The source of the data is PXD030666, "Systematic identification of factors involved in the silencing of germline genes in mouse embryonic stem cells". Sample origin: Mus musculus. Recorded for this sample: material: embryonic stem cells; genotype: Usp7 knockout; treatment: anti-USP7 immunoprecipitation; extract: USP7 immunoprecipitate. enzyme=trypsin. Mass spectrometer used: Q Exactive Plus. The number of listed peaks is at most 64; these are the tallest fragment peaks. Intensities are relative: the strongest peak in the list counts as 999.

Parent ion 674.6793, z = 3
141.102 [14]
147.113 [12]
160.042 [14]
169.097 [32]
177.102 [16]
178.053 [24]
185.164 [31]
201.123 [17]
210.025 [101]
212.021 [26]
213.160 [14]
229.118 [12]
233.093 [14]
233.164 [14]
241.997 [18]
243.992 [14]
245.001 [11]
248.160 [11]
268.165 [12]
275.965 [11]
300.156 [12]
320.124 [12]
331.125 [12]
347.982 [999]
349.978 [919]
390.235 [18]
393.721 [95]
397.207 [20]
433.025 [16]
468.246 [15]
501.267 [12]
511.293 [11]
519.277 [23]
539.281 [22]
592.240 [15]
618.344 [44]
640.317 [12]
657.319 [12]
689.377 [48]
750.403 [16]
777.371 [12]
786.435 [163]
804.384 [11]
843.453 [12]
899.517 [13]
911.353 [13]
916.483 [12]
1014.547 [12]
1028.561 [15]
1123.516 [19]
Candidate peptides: {"LVSQDNFGFDLPAVEAATK": "99%"}
Elemental formula: C91H140N22O30
Theoretical neutral mass: 2021.0106 Da
Explained intensity: 17%
Bonds covered: 12 of 18
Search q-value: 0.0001
Interpreted peaks: y(1) 147.11, y(2) 248.16, y(4) 390.24, y(5) 519.28, y(6) 618.34, y(7) 689.38, y(8) 786.44, y(8)^2 393.72, y(9) 899.52, y(10) 1014.55, b(2) 213.16, b(6) 657.32, b(7) 804.38, y(5)-18 501.27, a(2) 185.16